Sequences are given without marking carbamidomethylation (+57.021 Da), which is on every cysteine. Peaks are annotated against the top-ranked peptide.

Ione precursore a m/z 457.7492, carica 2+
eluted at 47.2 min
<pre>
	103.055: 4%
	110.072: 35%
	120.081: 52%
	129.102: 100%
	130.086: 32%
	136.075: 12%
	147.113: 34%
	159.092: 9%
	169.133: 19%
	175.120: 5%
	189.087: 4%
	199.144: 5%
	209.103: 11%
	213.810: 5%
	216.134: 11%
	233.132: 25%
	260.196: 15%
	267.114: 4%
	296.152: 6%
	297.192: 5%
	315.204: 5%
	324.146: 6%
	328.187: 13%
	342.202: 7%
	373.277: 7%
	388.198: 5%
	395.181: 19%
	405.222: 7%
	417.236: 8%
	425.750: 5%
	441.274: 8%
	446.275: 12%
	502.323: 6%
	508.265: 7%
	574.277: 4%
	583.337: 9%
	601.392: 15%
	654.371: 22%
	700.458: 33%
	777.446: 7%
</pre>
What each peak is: 147.113 y1, 260.196 y2, 446.275 y3, 583.337 y4, 654.371 y5, 129.102 y1-H2O, 130.086 y1-NH3, 405.222 b4-CH4SO, 233.132 a2, 425.750 parent-CH4SO++, 395.181 internal AHW, 508.265 internal IAHW, 110.072 imm H, 159.092 imm W
Ranking:
1) M(ox)IAHWLK (confidence 0.99)
Modified residues: oxidation on M1; Molecular formula: C43H67N11O9S; Calculated mass: 913.4844 Da; Precursor mass error: -0.6 ppm; Explained intensity: 55%; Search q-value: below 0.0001; From protein: Carbamoyl phosphate synthase large chain (carB, A0AAI8QGU9); Residues: 490-496; Species: Helicobacter cinaedi; Measured neutral mass: 913.484 Da; Order not shown by the fragments: M1-I2
Probable second peptide in the scan: SKVVELLK, 2+, precursor 458.30. Ions: 216.134 b2, 315.204 b3, 373.277 y3, 502.323 y4, 601.392 y5, 700.458 y6

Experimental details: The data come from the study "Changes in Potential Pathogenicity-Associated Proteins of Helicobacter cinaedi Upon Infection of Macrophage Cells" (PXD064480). Species of origin: Helicobacter cinaedi CCUG 18818 = ATCC BAA-847. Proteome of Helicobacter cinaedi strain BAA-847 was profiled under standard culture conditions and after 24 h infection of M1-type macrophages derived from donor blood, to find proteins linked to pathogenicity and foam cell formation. The sample: strain: ATCC BAA-847. Proteolysis was carried out with trypsin. Data acquired on Q Exactive HF.